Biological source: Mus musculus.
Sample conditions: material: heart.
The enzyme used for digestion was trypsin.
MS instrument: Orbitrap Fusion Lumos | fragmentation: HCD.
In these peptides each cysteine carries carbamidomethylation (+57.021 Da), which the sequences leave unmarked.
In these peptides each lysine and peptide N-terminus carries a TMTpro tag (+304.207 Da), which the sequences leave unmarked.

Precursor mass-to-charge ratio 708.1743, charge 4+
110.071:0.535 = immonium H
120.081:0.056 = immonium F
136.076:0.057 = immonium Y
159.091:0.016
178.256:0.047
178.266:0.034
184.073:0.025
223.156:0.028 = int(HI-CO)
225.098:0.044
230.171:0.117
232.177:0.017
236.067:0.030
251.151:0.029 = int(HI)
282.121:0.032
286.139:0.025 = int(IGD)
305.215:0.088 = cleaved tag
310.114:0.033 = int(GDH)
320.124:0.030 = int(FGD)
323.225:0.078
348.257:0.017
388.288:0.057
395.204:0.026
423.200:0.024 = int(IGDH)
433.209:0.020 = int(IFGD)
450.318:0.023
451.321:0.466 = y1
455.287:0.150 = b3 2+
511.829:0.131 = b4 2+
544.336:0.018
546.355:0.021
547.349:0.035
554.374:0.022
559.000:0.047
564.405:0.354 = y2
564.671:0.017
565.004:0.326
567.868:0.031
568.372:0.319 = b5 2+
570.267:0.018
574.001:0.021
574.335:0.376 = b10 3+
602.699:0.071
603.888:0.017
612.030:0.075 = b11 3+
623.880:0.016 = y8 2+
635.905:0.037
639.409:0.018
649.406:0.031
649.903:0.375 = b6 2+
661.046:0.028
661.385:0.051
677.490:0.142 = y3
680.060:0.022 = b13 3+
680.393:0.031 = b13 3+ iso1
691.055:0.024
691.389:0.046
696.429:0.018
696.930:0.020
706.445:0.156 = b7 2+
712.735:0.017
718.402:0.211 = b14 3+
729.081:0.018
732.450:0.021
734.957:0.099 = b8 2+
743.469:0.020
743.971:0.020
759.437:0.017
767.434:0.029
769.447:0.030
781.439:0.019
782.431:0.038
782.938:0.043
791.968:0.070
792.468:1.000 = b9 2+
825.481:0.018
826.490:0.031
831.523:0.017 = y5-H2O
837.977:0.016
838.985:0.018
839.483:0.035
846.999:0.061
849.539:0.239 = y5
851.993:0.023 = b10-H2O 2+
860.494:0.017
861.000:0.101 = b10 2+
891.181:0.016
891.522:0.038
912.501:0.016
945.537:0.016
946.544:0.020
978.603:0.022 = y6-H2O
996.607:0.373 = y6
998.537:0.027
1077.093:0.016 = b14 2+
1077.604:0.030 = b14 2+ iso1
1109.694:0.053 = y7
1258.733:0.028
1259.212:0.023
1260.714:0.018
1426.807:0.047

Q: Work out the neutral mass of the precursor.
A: The value is 2828.668 Da, the product of (m/z − 1.00728) and 4.

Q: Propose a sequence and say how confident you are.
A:
1) GKDILYIGDHIFGDILK, probability 0.99

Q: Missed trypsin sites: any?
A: Yes; the enzyme missed 1, after K2.

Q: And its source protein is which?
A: Cytosolic purine 5'-nucleotidase (Nt5c2, Q3V1L4), residues 343 to 359.

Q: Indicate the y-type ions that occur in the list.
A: y1, y2, y3, y5, y6, y7 and y8.

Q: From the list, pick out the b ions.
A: b3, b4, b5, b6, b7, b8, b9, b10, b11, b13 and b14.